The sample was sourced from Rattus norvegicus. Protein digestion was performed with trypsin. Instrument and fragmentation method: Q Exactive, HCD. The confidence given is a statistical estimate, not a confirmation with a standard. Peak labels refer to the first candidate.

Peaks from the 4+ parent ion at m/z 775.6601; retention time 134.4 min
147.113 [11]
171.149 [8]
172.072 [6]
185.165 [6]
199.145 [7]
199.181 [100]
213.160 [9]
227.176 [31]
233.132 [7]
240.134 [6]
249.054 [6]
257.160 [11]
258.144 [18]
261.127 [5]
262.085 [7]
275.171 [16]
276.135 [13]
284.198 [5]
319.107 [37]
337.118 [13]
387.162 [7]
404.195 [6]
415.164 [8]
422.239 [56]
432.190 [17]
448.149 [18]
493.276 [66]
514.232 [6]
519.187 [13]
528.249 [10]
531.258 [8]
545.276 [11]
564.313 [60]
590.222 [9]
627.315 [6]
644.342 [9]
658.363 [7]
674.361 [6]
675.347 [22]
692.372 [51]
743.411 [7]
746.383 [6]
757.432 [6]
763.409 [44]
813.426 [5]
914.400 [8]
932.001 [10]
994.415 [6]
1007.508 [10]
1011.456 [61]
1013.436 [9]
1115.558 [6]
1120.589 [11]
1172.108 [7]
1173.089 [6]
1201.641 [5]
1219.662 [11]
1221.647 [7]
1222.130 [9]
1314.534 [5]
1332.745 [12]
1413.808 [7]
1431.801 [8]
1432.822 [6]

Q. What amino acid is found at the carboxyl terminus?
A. Lysine, i.e. K.

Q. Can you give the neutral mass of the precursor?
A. 3098.611 Da, obtained as 4 × (m/z − 1.00728).

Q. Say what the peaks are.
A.
y1	147.113
int(GN)	172.072
int(IV-CO)	185.165
a2	199.181
int(IV)	213.160
b2	227.176
int(M(ox)I-CO)	233.132
int(PC(triox))	249.054
y2-H2O	257.160
y2-NH3	258.144
int(M(ox)I)	261.127
int(NM(ox))	262.085
y2	275.171
int(FQ)	276.135
b3	284.198
int(GNM(ox))	319.107
y3	422.239
int(LGNM(ox))	432.190
int(PC(triox)AQ)	448.149
y4	493.276
int(PC(triox)AQA)	519.187
b5-NH3	528.249
b5	545.276
y5	564.313
int(PC(triox)AQAA)	590.222
b6	658.363
y6-NH3	675.347
y6	692.372
y7-NH3	746.383
b7	757.432
y7	763.409
y8	914.400
y9	1011.456
y20++	1115.558
y21++	1172.108
b13	1413.808

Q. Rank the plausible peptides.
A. LLGNM(ox)IVIVLGHHLGKEFTPC(triox)AQAAFQK
Est. probability: 90%
Alternative assignments: none in contention